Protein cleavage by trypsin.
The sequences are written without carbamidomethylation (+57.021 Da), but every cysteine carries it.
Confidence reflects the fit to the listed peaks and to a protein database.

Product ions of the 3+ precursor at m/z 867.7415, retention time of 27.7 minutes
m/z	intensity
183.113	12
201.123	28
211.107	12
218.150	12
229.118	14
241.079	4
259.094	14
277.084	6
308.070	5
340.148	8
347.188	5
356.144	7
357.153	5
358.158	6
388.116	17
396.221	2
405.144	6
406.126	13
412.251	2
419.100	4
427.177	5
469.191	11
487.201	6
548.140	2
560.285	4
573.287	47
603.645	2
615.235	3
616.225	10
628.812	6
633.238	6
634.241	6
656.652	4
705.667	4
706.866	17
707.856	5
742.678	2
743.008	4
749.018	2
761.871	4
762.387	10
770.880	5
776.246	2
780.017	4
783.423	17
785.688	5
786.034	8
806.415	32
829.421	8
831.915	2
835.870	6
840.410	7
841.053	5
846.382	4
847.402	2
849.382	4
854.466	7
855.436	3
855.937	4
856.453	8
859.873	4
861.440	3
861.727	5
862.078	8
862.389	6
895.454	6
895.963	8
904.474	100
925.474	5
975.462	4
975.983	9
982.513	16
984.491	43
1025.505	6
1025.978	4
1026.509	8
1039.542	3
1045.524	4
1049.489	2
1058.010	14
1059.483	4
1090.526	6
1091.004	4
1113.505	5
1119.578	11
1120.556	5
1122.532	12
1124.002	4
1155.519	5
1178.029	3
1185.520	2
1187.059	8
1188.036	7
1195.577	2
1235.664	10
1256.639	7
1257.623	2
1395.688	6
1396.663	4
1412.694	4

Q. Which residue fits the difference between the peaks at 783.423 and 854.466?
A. The gap comes to 71.043. The residue that fits is alanine (A), residue mass 71.037.

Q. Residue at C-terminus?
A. K, that is, lysine.

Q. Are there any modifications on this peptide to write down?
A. Yes, the peptide carries oxidation on M5.

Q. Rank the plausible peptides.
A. {"EVEEM[Oxidation]CPVAQGVHHGAAPIPEEAK": 0.99}

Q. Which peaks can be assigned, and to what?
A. a2 at 201.12, b2-H2O at 211.11, y2 at 218.15, b2 at 229.12, int EE-H2O at 241.08, int EE at 259.09, int EM[Oxidation] at 277.08, b3-H2O at 340.15, y3 at 347.19, int PEE at 356.14, b3 at 358.16, int EEM[Oxidation]-H2O at 388.12, int PVAQ at 396.22, int EEM[Oxidation] at 406.13, b4-H2O at 469.19, b4 at 487.20, y11^2 at 560.29, y5 at 573.29, b5-H2O at 616.23, y12^2 at 628.81, b5 at 634.24, y14^2 at 706.87, y15-NH3^2 at 762.39, b6-H2O at 776.25, y7 at 783.42, y16^2 at 806.42, y8 at 854.47, y17^2 at 855.94, parent-H2O^3 at 861.73, parent-NH3^3 at 862.08, y18-H2O^2 at 895.45, y18-NH3^2 at 895.96, y18^2 at 904.47, y19-NH3^2 at 975.98, y10 at 982.51, y19^2 at 984.49, y20-NH3^2 at 1049.49, y20^2 at 1058.01, y21-CH4SO^2 at 1090.53, y21-H2O^2 at 1113.51, y11 at 1119.58, y21^2 at 1122.53, y22-H2O^2 at 1178.03, y22^2 at 1187.06, y12 at 1256.64, y14-NH3 at 1395.69